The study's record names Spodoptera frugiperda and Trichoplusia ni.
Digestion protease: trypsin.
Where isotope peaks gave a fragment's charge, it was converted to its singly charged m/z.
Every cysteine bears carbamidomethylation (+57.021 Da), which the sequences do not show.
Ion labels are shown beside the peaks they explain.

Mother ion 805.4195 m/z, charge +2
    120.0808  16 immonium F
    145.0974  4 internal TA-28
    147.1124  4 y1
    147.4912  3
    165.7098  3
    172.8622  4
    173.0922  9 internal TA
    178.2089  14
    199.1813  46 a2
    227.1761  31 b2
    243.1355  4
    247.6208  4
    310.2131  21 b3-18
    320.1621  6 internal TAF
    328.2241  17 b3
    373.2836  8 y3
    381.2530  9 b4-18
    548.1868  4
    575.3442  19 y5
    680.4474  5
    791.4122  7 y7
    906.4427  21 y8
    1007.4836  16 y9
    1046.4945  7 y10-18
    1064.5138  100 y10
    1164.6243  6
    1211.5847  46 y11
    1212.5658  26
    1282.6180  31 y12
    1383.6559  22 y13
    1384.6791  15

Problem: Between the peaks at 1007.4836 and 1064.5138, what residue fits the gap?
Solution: The observed gap, 57.0302, agrees with the residue mass of glycine (G), 57.0215.

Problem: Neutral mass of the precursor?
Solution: 1608.824 Da = 2 × (m/z − 1.00728).

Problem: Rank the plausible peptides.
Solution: LLTAFGTDTDSDLLK 99%

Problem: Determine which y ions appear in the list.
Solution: y1, y3, y5, y7, y8, y9, y10, y11, y12 and y13.

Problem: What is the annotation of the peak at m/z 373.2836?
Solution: m/z 373.2836 is assigned as y3, that is, the last 3 residues (LLK), charge 1+.